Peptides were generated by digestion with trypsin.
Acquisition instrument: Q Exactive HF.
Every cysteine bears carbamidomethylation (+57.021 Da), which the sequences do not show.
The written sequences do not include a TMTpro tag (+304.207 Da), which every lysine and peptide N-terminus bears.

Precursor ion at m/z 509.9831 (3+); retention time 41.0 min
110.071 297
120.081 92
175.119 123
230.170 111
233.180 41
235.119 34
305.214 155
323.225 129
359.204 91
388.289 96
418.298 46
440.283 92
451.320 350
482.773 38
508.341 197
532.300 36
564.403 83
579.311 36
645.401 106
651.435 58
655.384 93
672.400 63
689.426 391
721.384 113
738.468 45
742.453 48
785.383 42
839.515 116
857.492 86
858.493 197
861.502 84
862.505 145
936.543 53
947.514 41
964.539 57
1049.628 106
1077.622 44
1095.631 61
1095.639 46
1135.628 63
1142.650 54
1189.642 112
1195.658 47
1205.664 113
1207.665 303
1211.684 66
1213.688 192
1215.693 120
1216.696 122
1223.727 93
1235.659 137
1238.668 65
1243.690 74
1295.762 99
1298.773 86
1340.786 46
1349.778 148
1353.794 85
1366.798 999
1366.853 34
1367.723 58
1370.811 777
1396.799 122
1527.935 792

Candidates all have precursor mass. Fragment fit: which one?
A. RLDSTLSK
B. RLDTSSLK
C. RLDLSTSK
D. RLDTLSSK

Candidate B: RLDTSSLK. The b and y ion matches total 5 for A, 9 for B, 4 for C and 5 for D.

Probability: 0.99
Annotated peaks: {"whole tag": 305.214, "y1+": 451.320, "b6++": 482.773, "y2+": 564.403, "y3+": 651.435, "b3-NH3+": 672.400, "b3+": 689.426, "y4+": 738.468, "y5+": 839.515, "a6+": 936.543, "b6-NH3+": 947.514, "b6+": 964.539, "a7+": 1049.628, "b7+": 1077.622, "prec+": 1527.935}